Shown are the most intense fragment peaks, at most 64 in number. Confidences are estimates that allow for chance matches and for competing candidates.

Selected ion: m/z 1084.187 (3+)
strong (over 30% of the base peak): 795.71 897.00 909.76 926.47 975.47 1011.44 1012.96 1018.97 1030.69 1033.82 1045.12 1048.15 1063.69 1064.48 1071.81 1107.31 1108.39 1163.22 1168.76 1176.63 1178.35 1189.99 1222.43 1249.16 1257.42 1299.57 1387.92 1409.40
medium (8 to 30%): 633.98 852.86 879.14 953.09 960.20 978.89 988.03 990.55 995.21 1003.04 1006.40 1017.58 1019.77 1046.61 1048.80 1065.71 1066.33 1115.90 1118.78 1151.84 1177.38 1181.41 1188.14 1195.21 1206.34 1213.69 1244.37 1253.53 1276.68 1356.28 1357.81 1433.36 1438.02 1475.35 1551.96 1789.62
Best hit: M(ox)YPTDDSAPLPAGTLDQPLFEVIQEAMQR as its M+1 isotope, about even, 55%; M(ox)YPTDDSAPLPAGTLDQPLFEVIQ(deam)EAMQR, less likely, 5%; MYP(ox)TDDSAPLPAGTLDQPLFEVIQ(deam)EAMQR, less likely, 5%
Precursor neutral mass: 3249.539 Da (M+1 peak)
Marked peaks (best match): y19^2+ 1071.81, b10 1107.31, y14^2+ 852.86, b17 1789.62, y17^2+ 988.03, b22^2+ 1188.14, y28^2+ 1551.96

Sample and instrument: The digest was prepared with trypsin. The peptide ions were fragmented by CID. Low-resolution MS/MS; allow 0.5 m/z on fragment masses.